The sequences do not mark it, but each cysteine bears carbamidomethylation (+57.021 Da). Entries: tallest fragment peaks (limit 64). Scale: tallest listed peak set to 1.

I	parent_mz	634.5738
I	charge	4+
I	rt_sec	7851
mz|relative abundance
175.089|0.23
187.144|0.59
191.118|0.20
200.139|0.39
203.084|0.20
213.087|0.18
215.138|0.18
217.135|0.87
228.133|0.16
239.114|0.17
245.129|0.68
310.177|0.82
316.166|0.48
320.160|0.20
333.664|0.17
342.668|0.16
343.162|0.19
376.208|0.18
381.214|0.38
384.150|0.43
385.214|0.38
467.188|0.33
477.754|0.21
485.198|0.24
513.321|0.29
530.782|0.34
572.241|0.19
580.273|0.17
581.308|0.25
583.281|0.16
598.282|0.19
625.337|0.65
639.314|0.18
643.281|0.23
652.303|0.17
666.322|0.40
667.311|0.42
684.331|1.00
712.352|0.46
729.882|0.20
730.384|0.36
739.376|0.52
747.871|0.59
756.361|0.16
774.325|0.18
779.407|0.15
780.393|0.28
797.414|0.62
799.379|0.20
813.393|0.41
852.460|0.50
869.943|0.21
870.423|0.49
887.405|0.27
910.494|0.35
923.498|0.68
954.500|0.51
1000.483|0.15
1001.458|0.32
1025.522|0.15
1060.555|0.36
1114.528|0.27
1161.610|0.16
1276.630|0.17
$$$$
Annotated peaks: y2+ (310.177), y3+ (381.214), y5+ (625.337), y6+ (739.376), y7+ (852.460), y8+ (923.498), y9+ (1060.555), y9++ (530.782), y10+ (1161.610), y10++ (581.308), y11+ (1276.630), y12++ (712.352), y13++ (747.871), y14++ (813.393), b2+ (200.139), b6+ (583.281), b7+ (684.331), b7++ (342.668), b8+ (797.414), b9+ (910.494), b7-H2O+ (666.322), b7-H2O++ (333.664), b8-H2O+ (779.407), b8-NH3+ (780.393), MA-CO internal (175.089), TL-CO internal (187.144), MA internal (203.084), PD internal (213.087), TL internal (215.138), LM-CO internal (217.135), IN internal (228.133), TH internal (239.114), LM internal (245.129), LMA internal (316.166), PDGN internal (384.150), PDGNT internal (485.198), PDGNTL internal (598.282)
Rank 1: AKPDGNTLLMAFDTHAINPFAYK
Reliability: very strong, 99%
Also possible: none in contention
Mods: none; Calculated mass: 2534.2628 Da; Cleavages seen: 16 of 22; Precursor neutral mass: 2534.266 Da; Order taken from the database: A1-K2, P3-N6, P19-F20, Y22-K23

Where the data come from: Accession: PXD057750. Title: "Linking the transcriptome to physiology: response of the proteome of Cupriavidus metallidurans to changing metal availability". Species sampled: Cupriavidus metallidurans CH34. Sample details: medium: Tris-buffered mineral salt medium with sodium gluconate. Protease: trypsin. The instrument was Orbitrap Exploris 480, and the fragmentation method was HCD.